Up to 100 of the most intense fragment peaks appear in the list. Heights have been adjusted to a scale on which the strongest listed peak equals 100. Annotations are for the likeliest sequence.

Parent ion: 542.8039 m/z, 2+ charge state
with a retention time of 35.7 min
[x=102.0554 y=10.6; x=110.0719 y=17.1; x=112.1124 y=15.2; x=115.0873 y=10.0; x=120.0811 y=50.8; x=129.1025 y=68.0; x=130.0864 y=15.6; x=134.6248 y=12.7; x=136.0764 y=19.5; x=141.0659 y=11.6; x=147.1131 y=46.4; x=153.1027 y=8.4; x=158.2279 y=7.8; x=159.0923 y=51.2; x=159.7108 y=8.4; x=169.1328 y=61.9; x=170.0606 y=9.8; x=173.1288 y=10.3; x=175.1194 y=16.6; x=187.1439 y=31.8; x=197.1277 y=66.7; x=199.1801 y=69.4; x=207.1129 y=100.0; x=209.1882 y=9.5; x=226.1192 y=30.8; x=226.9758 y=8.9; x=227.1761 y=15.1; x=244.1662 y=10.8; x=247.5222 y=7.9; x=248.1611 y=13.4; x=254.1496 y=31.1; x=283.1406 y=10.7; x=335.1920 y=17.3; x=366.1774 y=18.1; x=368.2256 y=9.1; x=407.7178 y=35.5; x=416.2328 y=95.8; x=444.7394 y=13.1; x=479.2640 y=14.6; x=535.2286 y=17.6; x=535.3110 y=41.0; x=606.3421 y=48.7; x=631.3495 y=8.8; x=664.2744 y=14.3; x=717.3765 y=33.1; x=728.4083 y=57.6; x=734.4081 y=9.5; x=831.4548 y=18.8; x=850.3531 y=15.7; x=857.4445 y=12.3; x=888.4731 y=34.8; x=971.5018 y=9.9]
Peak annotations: 416.2328: y8++; 129.1025: y1-H2O; 197.1277: b2; 169.1328: a2; 606.3421: y6; 147.1131: y1; 535.3110: y5; 407.7178: y8-NH3++; 888.4731: y9; 717.3765: y7-NH3; 254.1496: b3; 226.1192: int PQ; 831.4548: y8; 335.1920: y3; 130.0864: y1-NH3; 112.1124: a1; 479.2640: b5; 248.1611: y2; 444.7394: y9++; 283.1406: int GPQ; 734.4081: y7
Top hit: (+26)-LGGPQASLSTK (probable)
Mods: an acetaldehyde adduct on the N-terminus; Calculated monoisotopic mass: 1083.5924 Da; Mass error: +0.8 ppm; Intensity explained: 52%; Backbone bonds with an ion: 8 of 10; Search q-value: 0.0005; Taxon: Homo sapiens; Measured neutral mass: 1083.593 Da; Order taken from the database: L1-G2, S7-L8

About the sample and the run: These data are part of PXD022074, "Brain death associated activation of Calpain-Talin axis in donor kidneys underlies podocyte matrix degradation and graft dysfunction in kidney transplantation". The sample under study is from Homo sapiens. Sample conditions: run type: fraction series; material: kidney cortex biopsy, pooled; fraction: gel slice 17. The digesting enzyme was trypsin. Spectrometer: Q Exactive HF.